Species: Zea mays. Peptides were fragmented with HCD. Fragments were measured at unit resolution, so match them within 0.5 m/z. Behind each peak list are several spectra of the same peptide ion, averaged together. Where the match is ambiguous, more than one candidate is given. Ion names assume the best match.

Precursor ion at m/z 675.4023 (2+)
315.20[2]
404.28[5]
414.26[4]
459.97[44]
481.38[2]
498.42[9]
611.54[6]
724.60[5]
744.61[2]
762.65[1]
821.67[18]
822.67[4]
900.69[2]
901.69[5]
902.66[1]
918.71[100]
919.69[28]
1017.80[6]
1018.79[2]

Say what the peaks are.
y4	498.42
y5	611.54
y6	724.60
y7	821.67
y8	918.71
y8^2	459.97
y9	1017.80
y4-17	481.38
y8-17	901.69
b4-18	315.20
b5-18	414.26
a5	404.28
y7 isotope	822.67
y8-17 isotope	902.66
y8 isotope	919.69
y9 isotope	1018.79

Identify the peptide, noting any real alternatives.
GSGMVPPLLPLLR (99%)